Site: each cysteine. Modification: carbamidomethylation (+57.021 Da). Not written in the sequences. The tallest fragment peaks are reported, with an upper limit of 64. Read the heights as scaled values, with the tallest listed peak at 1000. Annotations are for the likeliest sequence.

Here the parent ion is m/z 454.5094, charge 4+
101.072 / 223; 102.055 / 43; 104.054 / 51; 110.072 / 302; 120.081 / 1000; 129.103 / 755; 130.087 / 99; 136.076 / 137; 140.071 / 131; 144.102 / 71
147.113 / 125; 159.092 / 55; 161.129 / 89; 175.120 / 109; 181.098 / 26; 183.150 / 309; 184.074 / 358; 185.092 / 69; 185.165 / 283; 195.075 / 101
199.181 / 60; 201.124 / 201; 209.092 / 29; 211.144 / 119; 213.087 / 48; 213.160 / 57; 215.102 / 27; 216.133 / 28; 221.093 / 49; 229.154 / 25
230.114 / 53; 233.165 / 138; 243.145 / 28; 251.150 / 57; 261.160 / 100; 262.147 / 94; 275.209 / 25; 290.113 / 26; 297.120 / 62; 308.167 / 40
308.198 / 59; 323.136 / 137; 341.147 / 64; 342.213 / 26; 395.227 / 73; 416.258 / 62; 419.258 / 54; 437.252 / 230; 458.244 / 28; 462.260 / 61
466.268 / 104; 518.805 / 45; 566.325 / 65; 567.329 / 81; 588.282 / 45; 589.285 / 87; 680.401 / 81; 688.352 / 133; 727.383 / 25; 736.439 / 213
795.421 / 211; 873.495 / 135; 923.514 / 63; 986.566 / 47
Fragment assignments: 147.113 y(1), 275.209 y(2), 419.258 y(4), 566.325 y(5), 736.439 y(7), 873.495 y(8), 437.252 y(8) 2+, 986.566 y(9), 567.329 y(10) 2+, 680.401 y(12) 2+, 727.383 b(13) 2+, 129.103 y(1)-H2O, 130.087 y(1)-NH3, 213.087 b(2)-H2O, 341.147 b(3)-H2O, 102.055 a(1), 101.072 imm Q, 110.072 imm H, 120.081 imm F
Sequences that fit: {"ETQPIIFIHGLFGSKK": "99%"}
Formula: C86H135N21O22; Monoisotopic mass: 1814.0091 Da; Intensity explained: 47%; Bond coverage: 10 of 15; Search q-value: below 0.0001; Source protein: Mitochondrial hydrolase (NCU01454, A3RNH6); Residues: 89-104; Neutral mass: 1814.008 Da

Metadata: The sample was taken from Neurospora crassa. The sample: strain: FGSC 2489; genotype: wild type; medium: Vogel's salts, pre-grown on 2% sucrose; treatment: D-galacturonic acid + L-rhamnose; dose: 1 mM each; time: 2 minute. Digested with trypsin. MS/MS acquired on Q Exactive.